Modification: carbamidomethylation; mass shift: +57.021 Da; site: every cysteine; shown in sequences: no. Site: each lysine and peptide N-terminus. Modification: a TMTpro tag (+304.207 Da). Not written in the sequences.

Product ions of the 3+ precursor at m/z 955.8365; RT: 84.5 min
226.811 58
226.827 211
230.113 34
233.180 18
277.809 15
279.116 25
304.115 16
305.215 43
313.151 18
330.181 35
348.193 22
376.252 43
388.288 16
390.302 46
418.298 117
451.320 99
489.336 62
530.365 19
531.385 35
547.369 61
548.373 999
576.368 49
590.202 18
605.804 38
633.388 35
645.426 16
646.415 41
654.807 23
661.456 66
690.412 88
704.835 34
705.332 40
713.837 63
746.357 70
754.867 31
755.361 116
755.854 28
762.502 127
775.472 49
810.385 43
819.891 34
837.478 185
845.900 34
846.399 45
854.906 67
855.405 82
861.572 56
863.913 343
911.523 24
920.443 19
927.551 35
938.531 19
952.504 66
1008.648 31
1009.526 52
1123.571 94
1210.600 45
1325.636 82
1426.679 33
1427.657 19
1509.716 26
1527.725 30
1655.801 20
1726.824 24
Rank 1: ALSGGFN[Deamidated]GNSDTTQAMFVTLPK (secure, 99%)
Modifications: deamidation on N7; Bonds covered: 20 of 21; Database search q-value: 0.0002; Protein: Cytochrome c domain-containing protein (Bd1159, Q6MNS8); Residues: 194-215; Taxon: Bdellovibrio bacteriovorus; Measured neutral mass: 2864.488 Da; Residues whose order the peaks leave open: Q14-A15
Fragment annotation:
230.113,internal-TQ
279.116,internal-MF
304.115,internal-SDT
305.215,intact tag
330.181,internal-FVT-18
348.193,internal-FVT
376.252,b1
451.320,y1
489.336,b2
530.365,y2-18
548.373,y2
576.368,b3
633.388,b4
661.456,y3
690.412,b5
762.502,y4
837.478,b6
861.572,y5
952.504,b7
1008.648,y6
1009.526,b8
1123.571,b9
1210.600,b10
1325.636,b11
1426.679,b12
1509.716,b13-18
1527.725,b13
1726.824,b15

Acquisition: Protease for the digest: trypsin. Spectra were acquired on Orbitrap Fusion Lumos.